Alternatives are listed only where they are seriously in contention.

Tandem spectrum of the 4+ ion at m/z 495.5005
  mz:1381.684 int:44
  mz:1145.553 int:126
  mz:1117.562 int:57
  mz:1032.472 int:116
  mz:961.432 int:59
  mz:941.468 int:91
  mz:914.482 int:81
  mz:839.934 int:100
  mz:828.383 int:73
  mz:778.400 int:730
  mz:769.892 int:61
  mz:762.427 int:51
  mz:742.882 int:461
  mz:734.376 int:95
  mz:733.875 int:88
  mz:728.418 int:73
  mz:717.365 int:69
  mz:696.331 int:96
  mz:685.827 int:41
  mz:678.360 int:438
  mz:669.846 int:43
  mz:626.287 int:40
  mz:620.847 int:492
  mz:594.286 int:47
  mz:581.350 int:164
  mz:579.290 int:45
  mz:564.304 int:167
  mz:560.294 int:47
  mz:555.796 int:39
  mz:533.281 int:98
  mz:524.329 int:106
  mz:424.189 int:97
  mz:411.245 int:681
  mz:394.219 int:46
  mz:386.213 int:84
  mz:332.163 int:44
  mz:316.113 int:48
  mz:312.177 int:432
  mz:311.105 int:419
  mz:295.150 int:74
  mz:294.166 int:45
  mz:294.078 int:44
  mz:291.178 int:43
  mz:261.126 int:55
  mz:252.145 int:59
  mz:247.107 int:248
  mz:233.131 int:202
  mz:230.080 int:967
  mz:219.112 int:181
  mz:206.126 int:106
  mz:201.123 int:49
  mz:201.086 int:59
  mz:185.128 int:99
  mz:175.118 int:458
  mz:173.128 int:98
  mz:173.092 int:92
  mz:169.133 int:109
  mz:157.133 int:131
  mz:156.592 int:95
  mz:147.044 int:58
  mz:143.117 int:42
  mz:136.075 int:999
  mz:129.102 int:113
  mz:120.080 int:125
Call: YM[+15.9949]IAEDLGRGEFGIVHR 0.99
Modified residues: oxidation on M2; Formula: C87H135N25O26S; Mass error: -0.1 ppm; Bonds covered: 13 of 16; From protein: Titin (TTN, Q8WZ42); Protein positions: 32178-32194; Protein's organism: Homo sapiens; Precursor neutral mass: 1977.973 Da
Assigned peaks:
175.118,y1
312.177,y2
156.592,y2++
411.245,y3
206.126,y3++
524.329,y4
581.350,y5
291.178,y5++
728.418,y6
914.482,y8
564.304,y10++
620.847,y11++
678.360,y12++
742.882,y13++
778.400,y14++
311.105,b2
424.189,b3
626.287,b11++
294.166,y2-H2O
295.150,y2-NH3
394.219,y3-NH3
555.796,y10-NH3++
669.846,y12-NH3++
733.875,y13-H2O++
769.892,y14-NH3++
247.107,b2-CH4SO
157.133,int. IA-CO
173.092,int. AE-CO
185.128,int. IA
201.086,int. AE
233.131,int. M[+15.9949]I-CO
261.126,int. M[+15.9949]I
316.113,int. AED
332.163,int. M[+15.9949]IA
120.080,F immonium
136.075,Y immonium
734.376,y13-H2O++ M+1

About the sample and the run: Biological source: Homo sapiens. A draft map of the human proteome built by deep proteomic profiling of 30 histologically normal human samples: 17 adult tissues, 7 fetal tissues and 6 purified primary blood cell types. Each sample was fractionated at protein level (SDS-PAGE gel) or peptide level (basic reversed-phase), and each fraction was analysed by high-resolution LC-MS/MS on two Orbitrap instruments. Experimental condition: clinical group: histologically normal; time: fetal; material: heart; extract: basic reversed-phase peptide fractionation; method: basic reversed-phase fractionation, LTQ Orbitrap Elite; fraction: 12. The peptides result from digestion with trypsin. Ions fragmented via HCD.